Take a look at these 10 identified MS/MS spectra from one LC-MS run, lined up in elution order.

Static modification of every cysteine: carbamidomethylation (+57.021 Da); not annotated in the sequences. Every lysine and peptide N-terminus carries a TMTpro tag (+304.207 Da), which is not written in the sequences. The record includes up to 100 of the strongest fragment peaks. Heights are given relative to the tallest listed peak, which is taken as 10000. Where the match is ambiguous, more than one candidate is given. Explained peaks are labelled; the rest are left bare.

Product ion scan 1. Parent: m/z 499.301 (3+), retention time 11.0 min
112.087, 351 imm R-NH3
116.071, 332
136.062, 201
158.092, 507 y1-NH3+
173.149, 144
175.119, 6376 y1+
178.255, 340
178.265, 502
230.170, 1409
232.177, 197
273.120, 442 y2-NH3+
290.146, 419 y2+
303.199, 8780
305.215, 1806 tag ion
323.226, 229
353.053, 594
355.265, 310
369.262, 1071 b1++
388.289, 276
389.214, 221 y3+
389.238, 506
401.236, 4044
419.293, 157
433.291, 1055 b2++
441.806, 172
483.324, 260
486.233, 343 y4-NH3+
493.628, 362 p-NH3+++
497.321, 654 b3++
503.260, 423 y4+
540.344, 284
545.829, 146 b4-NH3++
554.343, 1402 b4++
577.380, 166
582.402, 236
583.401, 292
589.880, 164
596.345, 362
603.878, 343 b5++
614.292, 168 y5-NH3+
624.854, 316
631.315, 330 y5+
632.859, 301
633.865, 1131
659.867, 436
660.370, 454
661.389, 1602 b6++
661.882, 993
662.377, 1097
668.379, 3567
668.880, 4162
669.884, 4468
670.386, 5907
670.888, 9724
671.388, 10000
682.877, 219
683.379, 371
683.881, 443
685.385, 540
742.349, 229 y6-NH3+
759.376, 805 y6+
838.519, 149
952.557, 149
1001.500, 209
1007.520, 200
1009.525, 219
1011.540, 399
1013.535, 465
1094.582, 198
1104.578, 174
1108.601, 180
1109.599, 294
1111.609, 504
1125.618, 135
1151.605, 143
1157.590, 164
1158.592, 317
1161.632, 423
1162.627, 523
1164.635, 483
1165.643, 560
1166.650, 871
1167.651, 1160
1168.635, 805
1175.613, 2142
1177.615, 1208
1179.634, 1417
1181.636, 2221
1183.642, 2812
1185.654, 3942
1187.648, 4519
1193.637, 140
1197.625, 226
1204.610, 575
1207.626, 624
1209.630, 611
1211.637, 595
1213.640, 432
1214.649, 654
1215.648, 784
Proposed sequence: KQQNVDR (probable)
Modifications: only the fixed ones
Elemental formula: C51[13C]14H112N16[15N]4O19
Source protein: Dehydrogenase/reductase SDR family member 4 (Dhrs4, Q99LB2)
Species: Mus musculus
Neutral mass: 1494.881 Da
Stretches of unproven order: none

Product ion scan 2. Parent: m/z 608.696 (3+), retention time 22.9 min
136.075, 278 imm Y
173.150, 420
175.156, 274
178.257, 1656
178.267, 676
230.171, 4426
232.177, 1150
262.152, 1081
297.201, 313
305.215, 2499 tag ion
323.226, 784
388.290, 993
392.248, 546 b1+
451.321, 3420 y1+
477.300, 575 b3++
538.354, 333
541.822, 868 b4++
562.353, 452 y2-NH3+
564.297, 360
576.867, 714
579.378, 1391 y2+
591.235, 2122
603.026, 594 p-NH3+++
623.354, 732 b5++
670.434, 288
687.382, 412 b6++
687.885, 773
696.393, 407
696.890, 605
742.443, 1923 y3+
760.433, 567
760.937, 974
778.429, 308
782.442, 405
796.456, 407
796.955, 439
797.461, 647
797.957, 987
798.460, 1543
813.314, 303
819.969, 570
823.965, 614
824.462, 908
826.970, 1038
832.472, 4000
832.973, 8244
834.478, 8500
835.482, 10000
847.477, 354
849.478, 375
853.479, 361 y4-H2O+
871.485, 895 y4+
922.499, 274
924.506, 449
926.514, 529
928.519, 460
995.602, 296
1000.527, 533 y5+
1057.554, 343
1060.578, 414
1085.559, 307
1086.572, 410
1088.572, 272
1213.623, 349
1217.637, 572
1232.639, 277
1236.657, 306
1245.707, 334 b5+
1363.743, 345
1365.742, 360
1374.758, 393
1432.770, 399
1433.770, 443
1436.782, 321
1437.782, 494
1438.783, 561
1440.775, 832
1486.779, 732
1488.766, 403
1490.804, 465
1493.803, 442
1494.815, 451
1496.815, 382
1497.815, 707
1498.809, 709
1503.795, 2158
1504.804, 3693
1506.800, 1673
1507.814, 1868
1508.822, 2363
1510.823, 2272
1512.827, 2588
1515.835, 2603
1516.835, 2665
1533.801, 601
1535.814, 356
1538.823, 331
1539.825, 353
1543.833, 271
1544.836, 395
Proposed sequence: SKEEYQK (probable)
Modifications: only the fixed ones
Elemental formula: C63[13C]21H137N13[15N]6O24
Source protein: Mitochondrial peptide methionine sulfoxide reductase (Msra, Q9D6Y7)
Species: Mus musculus
Neutral mass: 1823.066 Da
Stretches of unproven order: none

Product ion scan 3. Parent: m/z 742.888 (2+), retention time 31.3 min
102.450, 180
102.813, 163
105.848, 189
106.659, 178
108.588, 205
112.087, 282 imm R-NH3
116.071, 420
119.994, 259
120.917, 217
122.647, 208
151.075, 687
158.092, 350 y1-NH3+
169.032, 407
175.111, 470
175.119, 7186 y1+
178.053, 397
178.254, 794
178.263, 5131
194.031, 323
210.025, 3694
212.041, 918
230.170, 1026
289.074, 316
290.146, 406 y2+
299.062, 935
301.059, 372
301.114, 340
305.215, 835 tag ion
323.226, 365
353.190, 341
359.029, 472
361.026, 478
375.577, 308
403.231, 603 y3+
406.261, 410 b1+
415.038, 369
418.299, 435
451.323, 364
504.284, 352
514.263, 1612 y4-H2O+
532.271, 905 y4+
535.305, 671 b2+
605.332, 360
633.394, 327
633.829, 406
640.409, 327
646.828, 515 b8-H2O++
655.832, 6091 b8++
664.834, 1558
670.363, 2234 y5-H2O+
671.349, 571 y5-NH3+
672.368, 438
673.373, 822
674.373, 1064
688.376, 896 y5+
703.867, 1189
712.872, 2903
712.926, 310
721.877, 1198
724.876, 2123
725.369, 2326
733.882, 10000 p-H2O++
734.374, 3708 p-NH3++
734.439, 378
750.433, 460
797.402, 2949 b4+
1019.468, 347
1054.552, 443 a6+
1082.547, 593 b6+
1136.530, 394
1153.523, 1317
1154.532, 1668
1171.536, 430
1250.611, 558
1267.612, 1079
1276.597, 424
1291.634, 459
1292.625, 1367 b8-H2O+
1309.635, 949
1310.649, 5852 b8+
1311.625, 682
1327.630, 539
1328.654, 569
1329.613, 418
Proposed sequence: TEFDRELDR (secure)
Modifications: only the fixed ones
Elemental formula: C57[13C]7H102N16[15N]2O22
Source protein: Hexokinase-1 (Hk1, P17710)
Species: Mus musculus
Neutral mass: 1483.761 Da
Stretches of unproven order: F3-D4

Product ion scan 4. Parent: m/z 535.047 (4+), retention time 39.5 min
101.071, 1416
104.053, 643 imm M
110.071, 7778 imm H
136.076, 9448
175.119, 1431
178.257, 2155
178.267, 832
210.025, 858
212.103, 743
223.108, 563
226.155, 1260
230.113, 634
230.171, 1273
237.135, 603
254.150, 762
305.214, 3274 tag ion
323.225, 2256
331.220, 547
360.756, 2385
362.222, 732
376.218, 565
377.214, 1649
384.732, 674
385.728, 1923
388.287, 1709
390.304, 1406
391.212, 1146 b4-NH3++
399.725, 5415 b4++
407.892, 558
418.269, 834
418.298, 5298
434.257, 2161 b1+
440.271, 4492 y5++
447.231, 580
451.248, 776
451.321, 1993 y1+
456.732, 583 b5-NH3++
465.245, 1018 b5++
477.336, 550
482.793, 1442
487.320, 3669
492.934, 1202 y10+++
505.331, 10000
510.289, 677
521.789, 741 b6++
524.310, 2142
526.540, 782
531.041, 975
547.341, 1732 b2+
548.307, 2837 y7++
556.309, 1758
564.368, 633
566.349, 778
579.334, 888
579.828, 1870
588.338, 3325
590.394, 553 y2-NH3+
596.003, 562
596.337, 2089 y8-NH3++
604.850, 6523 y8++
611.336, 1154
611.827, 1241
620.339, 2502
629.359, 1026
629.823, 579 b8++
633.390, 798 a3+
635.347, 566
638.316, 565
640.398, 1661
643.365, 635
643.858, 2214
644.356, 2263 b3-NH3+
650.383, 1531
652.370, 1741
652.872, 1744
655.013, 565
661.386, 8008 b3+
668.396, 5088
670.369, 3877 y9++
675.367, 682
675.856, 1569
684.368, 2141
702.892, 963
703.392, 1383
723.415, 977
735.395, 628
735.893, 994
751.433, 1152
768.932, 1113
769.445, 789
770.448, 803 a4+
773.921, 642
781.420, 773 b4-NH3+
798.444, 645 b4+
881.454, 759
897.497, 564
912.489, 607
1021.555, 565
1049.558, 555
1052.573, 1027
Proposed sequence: ELNHMLTDTGNRK (secure)
Modifications: only the fixed ones
Elemental formula: C78[13C]14H155N23[15N]4O28S
Source protein: Protein S100-A16 (S100a16, Q9D708)
Species: Mus musculus
Neutral mass: 2136.159 Da
Stretches of unproven order: T7-D8, T9-R12

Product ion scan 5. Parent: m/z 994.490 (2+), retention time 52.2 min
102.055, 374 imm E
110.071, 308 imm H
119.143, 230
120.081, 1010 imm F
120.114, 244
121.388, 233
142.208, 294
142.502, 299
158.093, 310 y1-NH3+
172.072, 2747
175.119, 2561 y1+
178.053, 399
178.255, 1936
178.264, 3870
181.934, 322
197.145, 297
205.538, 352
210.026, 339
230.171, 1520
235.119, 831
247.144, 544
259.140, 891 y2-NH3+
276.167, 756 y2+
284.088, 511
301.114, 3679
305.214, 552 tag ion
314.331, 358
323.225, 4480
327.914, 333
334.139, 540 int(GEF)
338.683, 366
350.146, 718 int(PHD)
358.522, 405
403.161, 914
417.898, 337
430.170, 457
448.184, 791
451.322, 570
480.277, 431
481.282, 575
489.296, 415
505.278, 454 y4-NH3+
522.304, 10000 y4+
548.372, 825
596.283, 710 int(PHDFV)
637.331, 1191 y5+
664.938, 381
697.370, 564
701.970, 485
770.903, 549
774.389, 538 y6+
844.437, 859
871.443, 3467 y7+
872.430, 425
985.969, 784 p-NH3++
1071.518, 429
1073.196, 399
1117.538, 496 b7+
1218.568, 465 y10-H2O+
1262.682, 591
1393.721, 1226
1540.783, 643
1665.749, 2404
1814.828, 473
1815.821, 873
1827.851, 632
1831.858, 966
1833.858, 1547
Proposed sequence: NGEFFMSPHDFVTR (probable)
Modifications: only the fixed ones
Elemental formula: C84[13C]7H131N21[15N]2O25S
Source protein: Electrogenic aspartate/glutamate antiporter SLC25A13, mitochondrial (Slc25a13, Q9QXX4)
Species: Mus musculus
Neutral mass: 1986.965 Da
Stretches of unproven order: N1-S7, F11-V12

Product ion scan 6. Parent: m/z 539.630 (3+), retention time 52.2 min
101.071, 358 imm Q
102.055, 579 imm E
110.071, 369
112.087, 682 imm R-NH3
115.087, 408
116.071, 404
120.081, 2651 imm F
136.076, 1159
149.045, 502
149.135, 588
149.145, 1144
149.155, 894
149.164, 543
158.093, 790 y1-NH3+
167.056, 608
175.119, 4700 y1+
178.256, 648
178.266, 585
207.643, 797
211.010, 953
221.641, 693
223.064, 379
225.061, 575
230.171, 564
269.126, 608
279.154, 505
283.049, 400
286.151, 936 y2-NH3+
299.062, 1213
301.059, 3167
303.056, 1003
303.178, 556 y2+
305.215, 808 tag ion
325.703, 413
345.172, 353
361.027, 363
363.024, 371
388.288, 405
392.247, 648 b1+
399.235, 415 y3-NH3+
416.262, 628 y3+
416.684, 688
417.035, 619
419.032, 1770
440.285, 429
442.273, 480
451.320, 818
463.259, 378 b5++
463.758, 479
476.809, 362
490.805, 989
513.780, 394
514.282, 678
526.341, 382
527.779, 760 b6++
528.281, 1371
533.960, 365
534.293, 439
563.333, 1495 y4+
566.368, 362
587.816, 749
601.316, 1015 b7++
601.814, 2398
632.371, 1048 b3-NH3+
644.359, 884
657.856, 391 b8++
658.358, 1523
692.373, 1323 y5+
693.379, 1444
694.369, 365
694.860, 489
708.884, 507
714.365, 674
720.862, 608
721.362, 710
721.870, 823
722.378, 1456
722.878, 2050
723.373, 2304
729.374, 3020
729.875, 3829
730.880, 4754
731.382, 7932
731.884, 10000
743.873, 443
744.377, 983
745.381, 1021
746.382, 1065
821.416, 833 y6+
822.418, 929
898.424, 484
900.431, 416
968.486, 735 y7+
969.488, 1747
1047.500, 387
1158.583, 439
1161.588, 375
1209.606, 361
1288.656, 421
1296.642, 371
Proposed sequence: STRFEEFLQR (secure)
Modifications: only the fixed ones
Elemental formula: C66[13C]7H114N18[15N]2O21
Source protein: 2-oxoglutarate dehydrogenase complex component E1 (Ogdh, Q60597)
Species: Mus musculus
Neutral mass: 1615.868 Da
Stretches of unproven order: T2-R3

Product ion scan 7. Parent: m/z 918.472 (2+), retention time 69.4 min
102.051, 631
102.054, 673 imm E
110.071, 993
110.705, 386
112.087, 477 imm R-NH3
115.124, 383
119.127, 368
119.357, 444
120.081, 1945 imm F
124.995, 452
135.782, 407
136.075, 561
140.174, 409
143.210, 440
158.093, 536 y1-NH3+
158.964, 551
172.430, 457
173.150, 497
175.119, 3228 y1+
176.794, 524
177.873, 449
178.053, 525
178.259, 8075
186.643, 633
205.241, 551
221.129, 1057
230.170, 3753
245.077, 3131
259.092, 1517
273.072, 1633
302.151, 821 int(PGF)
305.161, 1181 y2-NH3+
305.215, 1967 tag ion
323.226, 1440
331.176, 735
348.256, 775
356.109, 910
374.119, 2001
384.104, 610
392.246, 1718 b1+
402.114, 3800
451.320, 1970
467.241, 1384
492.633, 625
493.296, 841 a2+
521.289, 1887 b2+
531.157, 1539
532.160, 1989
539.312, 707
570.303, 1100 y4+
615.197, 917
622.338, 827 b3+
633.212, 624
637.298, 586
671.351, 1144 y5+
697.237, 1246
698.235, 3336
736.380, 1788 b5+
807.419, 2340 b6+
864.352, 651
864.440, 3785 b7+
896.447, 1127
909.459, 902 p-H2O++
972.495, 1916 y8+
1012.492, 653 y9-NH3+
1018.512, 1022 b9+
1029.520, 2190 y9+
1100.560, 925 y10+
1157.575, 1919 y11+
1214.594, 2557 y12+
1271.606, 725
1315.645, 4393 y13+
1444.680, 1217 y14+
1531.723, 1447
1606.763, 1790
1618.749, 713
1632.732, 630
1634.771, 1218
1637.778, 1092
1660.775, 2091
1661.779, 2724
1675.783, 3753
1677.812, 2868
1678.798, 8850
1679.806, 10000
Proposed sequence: SETGGAGPGFTFTFR (secure)
Modifications: only the fixed ones
Elemental formula: C77[13C]7H123N19[15N]2O25
Source protein: DnaJ homolog subfamily B member 2 (Dnajb2, Q9QYI5)
Species: Mus musculus
Neutral mass: 1834.929 Da
Stretches of unproven order: P8-G9, F12-F14

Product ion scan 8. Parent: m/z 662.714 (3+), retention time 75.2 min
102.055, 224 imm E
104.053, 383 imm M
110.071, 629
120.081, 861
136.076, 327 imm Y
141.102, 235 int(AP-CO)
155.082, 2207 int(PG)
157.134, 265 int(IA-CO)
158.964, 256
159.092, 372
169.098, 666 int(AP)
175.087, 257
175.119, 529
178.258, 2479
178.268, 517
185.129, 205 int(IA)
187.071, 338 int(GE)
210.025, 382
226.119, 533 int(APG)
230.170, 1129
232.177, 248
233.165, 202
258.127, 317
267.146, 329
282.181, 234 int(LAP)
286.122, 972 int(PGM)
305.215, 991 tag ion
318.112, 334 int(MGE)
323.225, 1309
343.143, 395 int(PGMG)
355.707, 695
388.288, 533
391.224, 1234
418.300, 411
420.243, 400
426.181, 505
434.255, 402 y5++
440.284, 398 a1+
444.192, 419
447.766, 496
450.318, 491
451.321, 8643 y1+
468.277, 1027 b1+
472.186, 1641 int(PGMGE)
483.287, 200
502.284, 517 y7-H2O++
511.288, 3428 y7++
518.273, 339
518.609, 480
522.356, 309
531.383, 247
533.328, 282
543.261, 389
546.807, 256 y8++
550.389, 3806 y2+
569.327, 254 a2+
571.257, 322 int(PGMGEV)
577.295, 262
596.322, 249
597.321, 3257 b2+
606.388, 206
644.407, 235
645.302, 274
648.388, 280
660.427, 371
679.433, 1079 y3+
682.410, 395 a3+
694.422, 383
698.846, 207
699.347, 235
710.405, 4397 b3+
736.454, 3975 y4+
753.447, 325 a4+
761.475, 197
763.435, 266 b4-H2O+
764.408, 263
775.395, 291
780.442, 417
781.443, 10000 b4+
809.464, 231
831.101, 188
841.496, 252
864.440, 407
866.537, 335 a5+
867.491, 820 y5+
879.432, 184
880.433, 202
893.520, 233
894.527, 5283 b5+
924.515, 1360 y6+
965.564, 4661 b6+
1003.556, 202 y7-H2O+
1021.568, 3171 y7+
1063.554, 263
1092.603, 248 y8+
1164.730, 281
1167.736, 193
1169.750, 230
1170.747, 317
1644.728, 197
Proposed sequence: YEIALAPGMGEVK (secure)
Modifications: only the fixed ones
Elemental formula: C78[13C]14H150N16[15N]4O25S
Source protein: Sterol 26-hydroxylase, mitochondrial (Cyp27a1, Q9DBG1)
Species: Mus musculus
Neutral mass: 1985.120 Da
Stretches of unproven order: none

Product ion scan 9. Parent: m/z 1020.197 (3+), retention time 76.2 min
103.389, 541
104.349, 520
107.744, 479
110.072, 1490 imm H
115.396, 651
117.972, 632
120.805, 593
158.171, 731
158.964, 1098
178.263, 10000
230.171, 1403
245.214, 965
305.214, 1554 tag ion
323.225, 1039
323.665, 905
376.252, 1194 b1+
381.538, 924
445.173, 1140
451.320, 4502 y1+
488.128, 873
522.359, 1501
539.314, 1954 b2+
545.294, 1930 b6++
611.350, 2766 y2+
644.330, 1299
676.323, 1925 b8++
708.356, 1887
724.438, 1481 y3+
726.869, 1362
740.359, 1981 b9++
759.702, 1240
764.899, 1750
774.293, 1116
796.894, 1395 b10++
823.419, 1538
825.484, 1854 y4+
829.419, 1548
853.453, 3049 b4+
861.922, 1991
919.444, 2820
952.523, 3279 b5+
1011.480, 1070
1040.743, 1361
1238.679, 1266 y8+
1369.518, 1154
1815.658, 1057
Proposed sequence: AYWQVHM(+15.99)DQLEVGNELTLCK (secure)
Modifications: oxidation on M7
Elemental formula: C123[13C]14H214N30[15N]4O40S2
Neutral mass: 3057.569 Da
Stretches of unproven order: W3-Q4, M7-D8, E11-V12, G13-L16

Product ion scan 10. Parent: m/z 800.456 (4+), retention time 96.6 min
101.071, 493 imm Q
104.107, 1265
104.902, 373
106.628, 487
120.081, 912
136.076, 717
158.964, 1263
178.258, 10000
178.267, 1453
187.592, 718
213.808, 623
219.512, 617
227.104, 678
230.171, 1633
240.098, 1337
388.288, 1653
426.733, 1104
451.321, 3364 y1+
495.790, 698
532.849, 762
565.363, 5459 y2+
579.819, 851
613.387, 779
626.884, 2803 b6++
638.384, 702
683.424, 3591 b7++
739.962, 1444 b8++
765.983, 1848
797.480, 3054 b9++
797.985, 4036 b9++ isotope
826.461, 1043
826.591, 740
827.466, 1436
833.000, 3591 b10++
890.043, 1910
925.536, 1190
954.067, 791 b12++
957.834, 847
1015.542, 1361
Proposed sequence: KTPM(+15.99)GIILDALEQQEDNINK (probable)
Modifications: oxidation on M4
Elemental formula: C121[13C]21H239N29[15N]6O44S
Source protein: PRA1 family protein 3 (Arl6ip5, Q8R5J9)
Species: Mus musculus
Neutral mass: 3197.795 Da
Stretches of unproven order: K1-I6, L11-E12, Q13-I18

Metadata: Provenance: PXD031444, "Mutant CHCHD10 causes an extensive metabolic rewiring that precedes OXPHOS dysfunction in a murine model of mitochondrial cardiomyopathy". Sample species: Mus musculus. The study asks how mutant CHCHD10 drives metabolic rewiring and the mitochondrial integrated stress response in the heart before bioenergetic failure. Heart tissue from CHCHD10 knock-in mutant mice and wild-type controls was profiled by proteomics. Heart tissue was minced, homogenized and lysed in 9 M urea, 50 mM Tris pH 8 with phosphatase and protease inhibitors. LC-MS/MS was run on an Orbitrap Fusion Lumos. The sample: material: heart. Digest: trypsin. Instrument: Orbitrap Fusion Lumos, HCD.